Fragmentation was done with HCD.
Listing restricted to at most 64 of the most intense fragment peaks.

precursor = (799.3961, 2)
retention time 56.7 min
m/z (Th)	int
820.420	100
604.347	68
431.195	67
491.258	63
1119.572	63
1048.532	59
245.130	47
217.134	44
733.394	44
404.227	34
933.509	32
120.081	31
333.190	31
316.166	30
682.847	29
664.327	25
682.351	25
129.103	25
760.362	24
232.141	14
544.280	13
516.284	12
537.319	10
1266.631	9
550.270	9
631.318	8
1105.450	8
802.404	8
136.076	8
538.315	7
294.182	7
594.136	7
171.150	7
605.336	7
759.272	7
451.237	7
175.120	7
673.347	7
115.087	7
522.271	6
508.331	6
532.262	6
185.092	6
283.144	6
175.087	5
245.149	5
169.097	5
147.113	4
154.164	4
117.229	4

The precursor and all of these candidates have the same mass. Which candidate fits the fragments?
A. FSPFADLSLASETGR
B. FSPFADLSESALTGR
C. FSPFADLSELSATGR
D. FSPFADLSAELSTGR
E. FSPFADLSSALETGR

Answer C: FSPFADLSELSATGR. Matched b and y ion counts: 11 for A, 12 for B, 14 for C, 11 for D and 11 for E.

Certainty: 0.99
What each peak is: {"175.120": "y1", "232.141": "y2", "333.190": "y3", "404.227": "y4", "491.258": "y5", "604.347": "y6", "733.394": "y7", "820.420": "y8", "933.509": "y9", "1048.532": "y10", "1119.572": "y11", "1266.631": "y12", "682.351": "y13 2+", "550.270": "b5", "316.166": "y3-NH3", "802.404": "y8-H2O", "673.347": "y13-H2O 2+", "532.262": "b5-H2O", "760.362": "b7-H2O", "522.271": "a5", "185.092": "internal SP", "217.134": "internal PF-CO", "245.130": "internal PF", "431.195": "internal PFAD", "544.280": "internal PFADL", "120.081": "imm. F", "682.847": "y13 2+ M+1"}